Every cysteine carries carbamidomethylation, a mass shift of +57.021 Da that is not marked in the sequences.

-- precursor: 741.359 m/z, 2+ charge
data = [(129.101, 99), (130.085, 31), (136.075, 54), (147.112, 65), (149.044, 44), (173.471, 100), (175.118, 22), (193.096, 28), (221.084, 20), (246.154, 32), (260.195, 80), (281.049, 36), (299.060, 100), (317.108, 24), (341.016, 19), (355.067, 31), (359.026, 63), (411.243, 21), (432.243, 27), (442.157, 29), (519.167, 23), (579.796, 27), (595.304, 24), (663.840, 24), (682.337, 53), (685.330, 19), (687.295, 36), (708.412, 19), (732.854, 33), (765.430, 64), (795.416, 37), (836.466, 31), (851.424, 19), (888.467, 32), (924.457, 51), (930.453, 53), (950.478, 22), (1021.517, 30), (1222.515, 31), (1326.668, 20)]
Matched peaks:
y1 +K	147.112
y2 +L	260.195
y4 +GD	432.243
y5 +Y	595.304
y6 +S	682.337
y7 +I	795.416
y8 +E	924.457
b6	687.295
b11	1222.515
y1-18	129.101
y1-17	130.085
internal SND	317.108
imm Y	136.075
Call: (ac)-ASNDKEISYGDLK
Match confidence: 0.99
Modifications: acetylation on the N-terminus; Molecular formula: C63H100N16O25; Calculated mass: 1480.7046 Da; Matched intensity: 39%; Cleavages seen: 7 of 12; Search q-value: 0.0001; Protein match: Thiosulfate sulfurtransferase rhodanese-like domain-containing 1 (ROHU_014498, A0A498NUI3); Residues: 2-14

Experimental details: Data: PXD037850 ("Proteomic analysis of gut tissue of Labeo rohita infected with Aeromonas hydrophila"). Organism of origin: Labeo rohita. Sample details: material: intestine tissue; treatment: vehicle (PBS injection); time: 48 hours post infection. Digest: trypsin. The mass spectrometer used was Orbitrap Fusion, with HCD as the fragmentation method.